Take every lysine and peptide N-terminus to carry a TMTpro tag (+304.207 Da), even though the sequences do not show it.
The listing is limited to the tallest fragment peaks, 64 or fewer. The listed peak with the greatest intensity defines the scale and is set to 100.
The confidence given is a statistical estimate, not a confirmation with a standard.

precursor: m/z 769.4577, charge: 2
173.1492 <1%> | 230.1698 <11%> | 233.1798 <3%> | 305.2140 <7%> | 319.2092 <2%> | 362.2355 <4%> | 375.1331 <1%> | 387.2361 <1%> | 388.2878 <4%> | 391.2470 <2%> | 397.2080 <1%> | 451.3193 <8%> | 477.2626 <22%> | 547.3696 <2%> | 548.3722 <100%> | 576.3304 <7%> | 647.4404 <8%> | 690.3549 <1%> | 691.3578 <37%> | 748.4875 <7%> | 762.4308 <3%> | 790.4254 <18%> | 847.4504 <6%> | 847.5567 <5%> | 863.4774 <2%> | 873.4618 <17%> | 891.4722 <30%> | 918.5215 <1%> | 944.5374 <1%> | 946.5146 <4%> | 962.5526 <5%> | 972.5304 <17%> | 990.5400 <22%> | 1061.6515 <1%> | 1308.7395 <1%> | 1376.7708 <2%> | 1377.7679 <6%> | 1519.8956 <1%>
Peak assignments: 451.32 = y1 | 548.37 = y2 | 647.44 = y3 | 748.49 = y4 | 847.56 = y5 | 1061.65 = y7 | 362.24 = b1 | 477.26 = b2 | 576.33 = b3 | 691.36 = b4 | 790.43 = b5 | 891.47 = b6 | 990.54 = b7 | 873.46 = b6-18 | 972.53 = b7-18 | 762.43 = a5 | 863.48 = a6 | 962.55 = a7 | 305.21 = intact tag
Best hit: GDVDVTVPK (confidence 0.99)
Chemical formula: C56[13C]14H118N12[15N]4O21
Precursor error: -0.0 ppm
Share of listed intensity explained: 86%
Backbone bonds with an ion: 8 of 8
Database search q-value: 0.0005
Protein: AHNAK nucleoprotein (Ahnak, E9Q616)
Location: 2117-2125
Species: Mus musculus
Observed mass: 1536.901 Da
Stretches of unproven order: none

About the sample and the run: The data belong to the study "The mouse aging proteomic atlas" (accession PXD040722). organism=Mus musculus. Sample details: strain: C57BL/6J; genotype: wild type; mixed in run: ages 6, 15, 24 and 30 months. The peptides come from proteins digested with trypsin. The mass spectrometer used for acquisition was Orbitrap Fusion Lumos.